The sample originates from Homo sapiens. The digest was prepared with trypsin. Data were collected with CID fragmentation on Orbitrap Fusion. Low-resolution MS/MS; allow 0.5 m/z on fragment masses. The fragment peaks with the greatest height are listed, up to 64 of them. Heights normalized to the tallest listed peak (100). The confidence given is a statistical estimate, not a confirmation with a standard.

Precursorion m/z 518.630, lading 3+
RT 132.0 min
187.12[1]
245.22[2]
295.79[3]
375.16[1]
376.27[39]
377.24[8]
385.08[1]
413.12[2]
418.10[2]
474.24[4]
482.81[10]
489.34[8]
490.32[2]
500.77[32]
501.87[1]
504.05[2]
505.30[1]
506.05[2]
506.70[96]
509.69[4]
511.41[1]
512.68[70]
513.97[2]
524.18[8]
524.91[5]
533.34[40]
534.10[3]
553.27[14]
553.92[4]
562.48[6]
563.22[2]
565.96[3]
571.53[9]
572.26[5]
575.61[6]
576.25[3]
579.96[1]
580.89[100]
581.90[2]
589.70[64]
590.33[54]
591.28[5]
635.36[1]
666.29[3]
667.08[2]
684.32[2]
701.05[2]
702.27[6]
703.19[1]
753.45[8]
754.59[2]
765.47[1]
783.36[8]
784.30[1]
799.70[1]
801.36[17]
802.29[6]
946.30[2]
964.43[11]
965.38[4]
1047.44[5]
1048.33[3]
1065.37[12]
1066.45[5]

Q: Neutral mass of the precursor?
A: 1552.868 Da. Working: subtract the proton mass 1.00728 from the m/z, then multiply by 3.

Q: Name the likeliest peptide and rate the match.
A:
#1 EGPFGTLVYTIK[+229.1629] [0.99]

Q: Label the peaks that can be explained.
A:
* 376.27 = y1
* 377.24 = y1 iso1
* 482.81 = b9(2+)
* 489.34 = y2
* 490.32 = y2 iso1
* 512.68 = p-H2O(3+)
* 524.18 = b10-H2O(2+)
* 533.34 = b10(2+)
* 553.27 = y8-H2O(2+)
* 562.48 = y8(2+)
* 572.26 = y3-H2O
* 580.89 = b11-H2O(2+)
* 589.70 = b11(2+)
* 590.33 = y3
* 591.28 = y3 iso1
* 702.27 = b7
* 703.19 = b7 iso1
* 753.45 = y4
* 754.59 = y4 iso1
* 783.36 = b8-H2O
* 784.30 = b8-H2O iso1
* 801.36 = b8
* 802.29 = b8 iso1
* 964.43 = b9
* 965.38 = b9 iso1
* 1047.44 = b10-H2O
* 1048.33 = b10-H2O iso1
* 1065.37 = b10
* 1066.45 = b10 iso1

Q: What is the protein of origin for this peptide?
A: Metalloproteinase inhibitor 3 (TIMP3, P35625), residues 54 to 65.

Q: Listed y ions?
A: y1, y2, y3, y4 and y8.